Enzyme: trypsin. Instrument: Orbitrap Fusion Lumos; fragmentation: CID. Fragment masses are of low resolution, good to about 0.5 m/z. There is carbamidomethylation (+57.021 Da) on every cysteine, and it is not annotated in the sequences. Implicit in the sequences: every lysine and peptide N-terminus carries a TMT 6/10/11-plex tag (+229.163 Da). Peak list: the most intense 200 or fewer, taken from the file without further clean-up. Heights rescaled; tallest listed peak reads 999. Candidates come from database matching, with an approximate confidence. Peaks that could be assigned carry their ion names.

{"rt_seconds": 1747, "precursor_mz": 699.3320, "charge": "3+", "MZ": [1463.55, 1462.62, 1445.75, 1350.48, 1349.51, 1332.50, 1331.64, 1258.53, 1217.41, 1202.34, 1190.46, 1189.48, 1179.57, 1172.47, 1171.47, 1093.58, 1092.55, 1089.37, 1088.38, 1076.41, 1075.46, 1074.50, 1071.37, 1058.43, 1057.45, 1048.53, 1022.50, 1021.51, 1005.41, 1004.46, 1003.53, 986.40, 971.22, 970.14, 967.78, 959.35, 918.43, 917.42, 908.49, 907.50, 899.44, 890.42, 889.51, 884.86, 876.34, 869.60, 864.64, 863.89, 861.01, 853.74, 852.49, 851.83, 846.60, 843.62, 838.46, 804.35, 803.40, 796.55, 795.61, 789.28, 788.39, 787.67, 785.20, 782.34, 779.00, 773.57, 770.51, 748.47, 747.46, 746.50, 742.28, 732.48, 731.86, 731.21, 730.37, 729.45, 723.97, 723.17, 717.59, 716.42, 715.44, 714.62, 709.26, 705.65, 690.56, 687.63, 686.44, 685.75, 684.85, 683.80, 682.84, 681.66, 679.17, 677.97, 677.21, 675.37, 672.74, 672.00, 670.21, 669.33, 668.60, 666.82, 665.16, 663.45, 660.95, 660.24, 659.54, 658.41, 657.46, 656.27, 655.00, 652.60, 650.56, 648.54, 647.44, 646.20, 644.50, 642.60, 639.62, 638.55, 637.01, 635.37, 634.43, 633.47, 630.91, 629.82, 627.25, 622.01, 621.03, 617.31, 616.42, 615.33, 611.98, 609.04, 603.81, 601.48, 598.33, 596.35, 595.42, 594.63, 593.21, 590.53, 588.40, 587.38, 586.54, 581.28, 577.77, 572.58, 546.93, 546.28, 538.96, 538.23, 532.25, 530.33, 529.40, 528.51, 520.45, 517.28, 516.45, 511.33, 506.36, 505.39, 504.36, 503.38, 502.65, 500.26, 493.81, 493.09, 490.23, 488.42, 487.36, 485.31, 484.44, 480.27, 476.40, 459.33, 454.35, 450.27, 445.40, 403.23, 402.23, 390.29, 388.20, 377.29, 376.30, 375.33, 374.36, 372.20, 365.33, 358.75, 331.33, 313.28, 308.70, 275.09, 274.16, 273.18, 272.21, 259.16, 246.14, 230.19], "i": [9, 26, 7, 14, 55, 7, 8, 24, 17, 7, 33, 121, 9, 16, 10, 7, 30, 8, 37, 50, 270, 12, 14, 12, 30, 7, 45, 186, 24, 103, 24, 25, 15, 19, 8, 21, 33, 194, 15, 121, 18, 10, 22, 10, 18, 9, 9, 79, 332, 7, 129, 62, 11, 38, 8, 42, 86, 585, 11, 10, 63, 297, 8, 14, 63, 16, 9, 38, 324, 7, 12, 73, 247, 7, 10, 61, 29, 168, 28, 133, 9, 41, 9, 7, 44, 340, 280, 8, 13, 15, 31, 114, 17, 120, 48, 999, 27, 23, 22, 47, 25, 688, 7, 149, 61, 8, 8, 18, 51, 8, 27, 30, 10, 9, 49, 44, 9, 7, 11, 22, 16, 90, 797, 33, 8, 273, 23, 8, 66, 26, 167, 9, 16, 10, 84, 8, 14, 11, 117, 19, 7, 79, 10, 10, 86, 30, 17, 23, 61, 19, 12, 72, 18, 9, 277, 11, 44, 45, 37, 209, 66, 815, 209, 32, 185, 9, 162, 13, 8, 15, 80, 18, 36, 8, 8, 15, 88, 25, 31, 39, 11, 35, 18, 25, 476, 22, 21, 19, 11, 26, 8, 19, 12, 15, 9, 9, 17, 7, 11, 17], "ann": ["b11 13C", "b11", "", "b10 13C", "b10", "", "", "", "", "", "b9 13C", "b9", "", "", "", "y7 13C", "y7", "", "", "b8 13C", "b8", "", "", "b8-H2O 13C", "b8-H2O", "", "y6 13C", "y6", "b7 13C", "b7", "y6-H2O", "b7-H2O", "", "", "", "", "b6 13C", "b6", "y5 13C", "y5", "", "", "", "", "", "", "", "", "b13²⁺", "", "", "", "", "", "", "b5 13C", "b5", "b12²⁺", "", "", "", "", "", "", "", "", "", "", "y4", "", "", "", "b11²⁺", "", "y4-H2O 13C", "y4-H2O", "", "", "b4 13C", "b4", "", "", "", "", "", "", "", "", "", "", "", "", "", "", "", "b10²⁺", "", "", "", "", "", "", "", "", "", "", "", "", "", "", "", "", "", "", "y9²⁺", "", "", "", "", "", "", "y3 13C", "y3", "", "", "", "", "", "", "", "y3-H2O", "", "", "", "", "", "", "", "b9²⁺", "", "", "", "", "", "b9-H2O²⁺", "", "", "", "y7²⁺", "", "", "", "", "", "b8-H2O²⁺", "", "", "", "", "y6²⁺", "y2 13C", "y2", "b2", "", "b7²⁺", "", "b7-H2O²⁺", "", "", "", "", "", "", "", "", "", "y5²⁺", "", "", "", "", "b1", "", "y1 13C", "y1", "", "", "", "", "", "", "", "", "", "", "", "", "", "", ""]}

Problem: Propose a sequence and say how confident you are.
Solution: CNPDSNSANCLEEK - 99%